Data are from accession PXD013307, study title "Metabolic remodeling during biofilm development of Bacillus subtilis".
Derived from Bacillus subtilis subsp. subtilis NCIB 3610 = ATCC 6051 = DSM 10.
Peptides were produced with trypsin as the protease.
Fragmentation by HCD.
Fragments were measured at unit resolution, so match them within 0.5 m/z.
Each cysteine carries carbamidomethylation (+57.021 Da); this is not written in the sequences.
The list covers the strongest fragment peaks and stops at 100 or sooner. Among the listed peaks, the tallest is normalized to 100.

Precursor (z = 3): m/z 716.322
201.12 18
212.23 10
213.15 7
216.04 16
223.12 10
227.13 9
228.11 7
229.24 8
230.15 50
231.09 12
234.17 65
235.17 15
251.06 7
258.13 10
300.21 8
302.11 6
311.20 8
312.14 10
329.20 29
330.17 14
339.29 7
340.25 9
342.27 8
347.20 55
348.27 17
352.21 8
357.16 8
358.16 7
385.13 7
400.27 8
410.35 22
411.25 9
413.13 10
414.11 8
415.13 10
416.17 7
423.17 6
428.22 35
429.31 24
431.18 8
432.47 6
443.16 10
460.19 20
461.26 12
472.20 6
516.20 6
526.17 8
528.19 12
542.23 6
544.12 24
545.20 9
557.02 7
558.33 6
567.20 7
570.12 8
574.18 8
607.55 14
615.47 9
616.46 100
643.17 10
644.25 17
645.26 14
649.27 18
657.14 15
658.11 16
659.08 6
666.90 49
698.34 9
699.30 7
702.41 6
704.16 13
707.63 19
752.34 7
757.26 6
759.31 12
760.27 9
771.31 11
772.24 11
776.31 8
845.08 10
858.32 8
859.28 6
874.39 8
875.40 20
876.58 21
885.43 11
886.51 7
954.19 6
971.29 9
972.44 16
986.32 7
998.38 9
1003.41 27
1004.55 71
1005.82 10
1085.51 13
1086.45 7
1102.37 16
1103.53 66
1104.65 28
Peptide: DSPCGQVADVEITAHYNDR
Estimated confidence: 90%
Modified residues: only the fixed ones
Monoisotopic mass: 2145.9385 Da
Explained intensity: 9%
Bonds covered: 7 of 18
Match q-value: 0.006
Organism: Bacillus subtilis
Neutral mass: 2145.944 Da
Residues whose order the peaks leave open: D1-P3, G5-V7, D9-I12, T13-A14, Y16-R19
Interpreted peaks: 666.90 -> y11++; 876.58 -> y7; 460.19 -> b4; 704.16 -> y5; 300.21 -> b3; 858.32 -> y7-H2O; 567.20 -> y4; 757.26 -> y6-H2O; 702.41 -> y12++